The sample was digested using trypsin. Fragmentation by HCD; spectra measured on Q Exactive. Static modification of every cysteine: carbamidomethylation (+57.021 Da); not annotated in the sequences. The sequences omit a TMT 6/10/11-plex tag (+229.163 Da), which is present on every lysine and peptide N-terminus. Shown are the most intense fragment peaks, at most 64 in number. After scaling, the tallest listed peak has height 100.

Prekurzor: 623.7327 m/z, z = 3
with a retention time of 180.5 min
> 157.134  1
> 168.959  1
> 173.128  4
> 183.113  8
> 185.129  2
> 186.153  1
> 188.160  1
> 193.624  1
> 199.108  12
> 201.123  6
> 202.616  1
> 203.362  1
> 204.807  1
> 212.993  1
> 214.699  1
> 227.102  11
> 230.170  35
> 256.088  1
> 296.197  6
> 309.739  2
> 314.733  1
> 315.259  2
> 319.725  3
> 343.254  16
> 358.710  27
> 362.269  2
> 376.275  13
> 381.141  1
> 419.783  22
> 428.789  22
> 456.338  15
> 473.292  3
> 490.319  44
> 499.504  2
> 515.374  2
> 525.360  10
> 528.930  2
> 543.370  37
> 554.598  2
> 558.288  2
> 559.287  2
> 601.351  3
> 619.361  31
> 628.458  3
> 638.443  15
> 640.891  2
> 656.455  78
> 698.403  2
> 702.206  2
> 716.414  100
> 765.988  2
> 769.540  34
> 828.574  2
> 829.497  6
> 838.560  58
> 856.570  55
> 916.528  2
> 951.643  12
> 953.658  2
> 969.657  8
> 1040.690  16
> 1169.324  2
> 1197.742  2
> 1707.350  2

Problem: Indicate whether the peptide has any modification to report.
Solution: No, there is none to report.

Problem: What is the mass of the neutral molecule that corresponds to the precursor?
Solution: 1868.176 Da, found by subtracting 1.00728 from the m/z and multiplying the difference by 3.

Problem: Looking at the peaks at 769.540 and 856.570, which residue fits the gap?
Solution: The residue matching the gap of 87.030 is serine (S), residue mass 87.032.

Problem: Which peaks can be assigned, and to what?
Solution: y1 +K 376.28, y2 +N 490.32, y3 +E 619.36, y4 +P 716.41, y4^2 358.71, y5 +L 829.50, b1 +L 343.25, b2 +L 456.34, b3 +S 543.37, b4 +L 656.46, b5 +I 769.54, b6 +S 856.57, b7 +I 969.66, b8 +A 1040.69, y2-17 473.29, y3-18 601.35, y4-18 698.40, b3-18 525.36, b4-18 638.44, b6-18 838.56, b7-18 951.64, a1 315.26, a3 515.37, a4 628.46, a6 828.57, internal IA-28 157.13, internal LS-28 173.13, internal LS-18 183.11, internal IA 185.13, internal PE-28 199.11, internal LS 201.12, internal PE 227.10, tag ion 230.17

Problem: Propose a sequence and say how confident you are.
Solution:
1) LLSLISIALPENK - confident